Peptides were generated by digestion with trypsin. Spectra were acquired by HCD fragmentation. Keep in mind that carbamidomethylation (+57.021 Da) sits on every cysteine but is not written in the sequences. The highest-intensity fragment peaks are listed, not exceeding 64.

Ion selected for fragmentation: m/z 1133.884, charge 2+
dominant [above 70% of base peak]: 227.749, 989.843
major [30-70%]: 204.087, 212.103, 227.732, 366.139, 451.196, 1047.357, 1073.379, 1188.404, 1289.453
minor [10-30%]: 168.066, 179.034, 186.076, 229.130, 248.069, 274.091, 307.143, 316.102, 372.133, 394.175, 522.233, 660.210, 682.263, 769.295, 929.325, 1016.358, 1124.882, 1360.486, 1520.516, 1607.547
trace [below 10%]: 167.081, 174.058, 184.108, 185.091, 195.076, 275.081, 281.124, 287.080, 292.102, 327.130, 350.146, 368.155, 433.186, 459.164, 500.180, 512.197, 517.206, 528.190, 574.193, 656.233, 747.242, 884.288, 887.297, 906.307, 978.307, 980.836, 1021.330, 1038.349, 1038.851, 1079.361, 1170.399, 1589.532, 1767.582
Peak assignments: 307.143 is y2+; 394.175 is y3+; 451.196 is y4+; 522.233 is y5+; 682.263 is y6+; 769.295 is y7+; 929.325 is y8+; 1016.358 is y9+; 1073.379 is y10+; 1188.404 is y11+; 1289.453 is y12+; 1360.486 is y13+; 1520.516 is y14+; 1607.547 is y15+; 1767.582 is y16+; 884.288 is y16++; 989.843 is y18++; 1047.357 is y19++; 174.058 is b1+; 500.180 is b4+; 660.210 is b5+; 747.242 is b6+; 978.307 is b8+; 1079.361 is b9+; 433.186 is y4-H2O+; 528.190 is y10-H2O++; 1170.399 is y11-H2O+; 1589.532 is y15-H2O+; 980.836 is y18-H2O++; 1038.349 is y19-H2O++; 1038.851 is y19-NH3++; 1124.882 is precursor-H2O++; 184.108 is int. PN-CO; 212.103 is int. PN; 248.069 is int. CS; 275.081 is int. NC; 327.130 is int. DPN; 372.133 is int. PNC; 459.164 is int. PNCS
ID: (ac)-MDPNCSCATDGSCSCAGSCK - 99%
Mods: acetylation on the N-terminus
Calculated mass: 2265.7523 Da
Share of listed intensity explained: 61%
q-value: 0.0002